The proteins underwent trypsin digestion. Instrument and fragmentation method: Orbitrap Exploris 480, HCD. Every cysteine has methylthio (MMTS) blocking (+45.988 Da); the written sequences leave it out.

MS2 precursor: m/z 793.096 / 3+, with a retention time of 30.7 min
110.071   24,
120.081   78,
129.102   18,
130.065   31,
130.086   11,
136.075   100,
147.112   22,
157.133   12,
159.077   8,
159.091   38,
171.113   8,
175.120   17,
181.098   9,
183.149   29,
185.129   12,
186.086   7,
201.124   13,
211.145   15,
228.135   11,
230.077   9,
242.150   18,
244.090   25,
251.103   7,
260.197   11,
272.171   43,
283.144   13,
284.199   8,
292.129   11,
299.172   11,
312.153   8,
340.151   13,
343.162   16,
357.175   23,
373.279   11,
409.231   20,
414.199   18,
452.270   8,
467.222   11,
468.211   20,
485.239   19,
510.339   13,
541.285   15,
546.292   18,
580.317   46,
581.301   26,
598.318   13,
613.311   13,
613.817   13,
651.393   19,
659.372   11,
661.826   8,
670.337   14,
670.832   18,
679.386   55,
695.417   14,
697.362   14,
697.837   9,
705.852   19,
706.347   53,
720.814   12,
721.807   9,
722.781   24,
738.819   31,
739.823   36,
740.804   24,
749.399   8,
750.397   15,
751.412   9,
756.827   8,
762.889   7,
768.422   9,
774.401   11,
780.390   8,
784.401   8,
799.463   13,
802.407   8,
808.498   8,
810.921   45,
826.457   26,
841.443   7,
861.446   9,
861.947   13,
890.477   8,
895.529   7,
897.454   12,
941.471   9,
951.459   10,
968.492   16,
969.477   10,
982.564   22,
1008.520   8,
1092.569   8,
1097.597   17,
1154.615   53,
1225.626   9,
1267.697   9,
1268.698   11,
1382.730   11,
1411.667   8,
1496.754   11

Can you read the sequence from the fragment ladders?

Neutral mass 2376.266 Da (precursor m/z 793.096, 3+).

y series read C-terminus first; origin at water plus a proton (19.018):
y1 147.112: +128.094 = K
y2 260.197: +113.085 = L/I
y3 373.279: +113.082 = L/I
y4 510.339: +137.060 = H
y6 695.417: +185.078 = a gap (could be A + N, or G + Q, in either order)
y7 808.498: +113.081 = L/I
y8 895.529: +87.031 = S
y9 982.564: +87.035 = S
y10 1097.597: +115.033 = D
y11 1154.615: +57.018 = G
y12 1267.697: +113.082 = L/I
y13 1382.730: +115.033 = D
y14 1496.754: +114.024 = N
MH+ - last y ion: 880.52 = a gap (residues unknown)

Start at 1.007 (a proton) and follow the b series from the N-terminus:
b2 244.090: +243.083 = a gap (could be D + Q, or E + N, or G + W, in either order)
b3 357.175: +113.085 = L/I
b4 485.239: +128.064 = Q
b5 598.318: +113.079 = L/I
b7 768.422: +170.104 = a gap (could be A + V, or G + L/I, in either order)

Joining the ladders at b 768.422 and y 1496.754: 113.10 = L/I

What the steps support is [243.083]LQL[170.104]LNDLGDSSL[185.078]HLLK; they leave the rest open. Mass does not tell L from I, so L stands for either.

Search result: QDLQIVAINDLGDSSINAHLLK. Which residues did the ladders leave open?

QD accounts for the 243.083 gap (calc. 243.086).
VA accounts for the 170.104 gap (calc. 170.106).
NA accounts for the 185.078 gap (calc. 185.080).
Total: 2376.265 Da calculated, 2376.266 Da from the precursor.

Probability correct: 99%
Fragment assignments:
147.11  y1
260.20  y2
373.28  y3
510.34  y4
695.42  y6
808.50  y7
895.53  y8
982.56  y9
1097.60  y10
1154.62  y11
1267.70  y12
1382.73  y13
1496.75  y14
890.48  y17^2
244.09  b2
357.18  b3
485.24  b4
598.32  b5
768.42  b7
129.10  y1-18
130.09  y1-17
340.15  b3-17
467.22  b4-18
468.21  b4-17
580.32  b5-18
581.30  b5-17
679.39  b6-18
1092.57  b10-18
299.17  int(AIN)
343.16  int(IND)
414.20  int(AIND)
110.07  Imm-H
1268.70  y12 isotope